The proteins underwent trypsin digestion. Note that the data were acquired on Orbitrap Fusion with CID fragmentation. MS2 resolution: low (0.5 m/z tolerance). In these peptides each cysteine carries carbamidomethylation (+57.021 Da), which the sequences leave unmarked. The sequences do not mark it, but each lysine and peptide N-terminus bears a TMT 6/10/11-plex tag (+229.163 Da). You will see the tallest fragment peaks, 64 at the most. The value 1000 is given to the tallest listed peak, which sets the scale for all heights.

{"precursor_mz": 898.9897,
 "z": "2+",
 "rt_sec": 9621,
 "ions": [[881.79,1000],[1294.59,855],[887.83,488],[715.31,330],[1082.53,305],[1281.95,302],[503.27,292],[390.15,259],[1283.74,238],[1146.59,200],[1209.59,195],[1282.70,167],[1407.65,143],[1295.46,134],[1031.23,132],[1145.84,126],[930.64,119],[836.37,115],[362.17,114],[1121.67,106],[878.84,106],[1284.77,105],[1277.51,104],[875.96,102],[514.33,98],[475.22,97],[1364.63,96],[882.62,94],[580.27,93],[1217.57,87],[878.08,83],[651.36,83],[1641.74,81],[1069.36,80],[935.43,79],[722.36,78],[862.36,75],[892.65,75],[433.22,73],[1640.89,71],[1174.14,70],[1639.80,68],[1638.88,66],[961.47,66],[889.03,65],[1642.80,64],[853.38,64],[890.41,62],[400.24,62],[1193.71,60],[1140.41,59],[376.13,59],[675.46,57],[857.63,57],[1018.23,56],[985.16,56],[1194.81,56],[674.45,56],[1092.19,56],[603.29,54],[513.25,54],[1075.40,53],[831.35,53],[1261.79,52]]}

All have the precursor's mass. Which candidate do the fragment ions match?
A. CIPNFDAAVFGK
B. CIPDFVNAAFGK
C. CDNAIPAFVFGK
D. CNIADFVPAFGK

CIPDFVNAAFGK, option B. How many b and y ions match? 9 for A, 19 for B, 7 for C and 9 for D.

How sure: 99%
Ions assigned: 376.13 -> y1, 433.22 -> y2, 580.27 -> y3, 651.36 -> y4, 722.36 -> y5, 836.37 -> y6, 935.43 -> y7, 1082.53 -> y8, 1294.59 -> y10, 1407.65 -> y11, 390.15 -> b1, 503.27 -> b2, 715.31 -> b4, 862.36 -> b5, 961.47 -> b6, 1075.40 -> b7, 1146.59 -> b8, 1217.57 -> b9, 1364.63 -> b10, 1277.51 -> y10-NH3, 362.17 -> a1, 475.22 -> a2, 1295.46 -> y10 isotope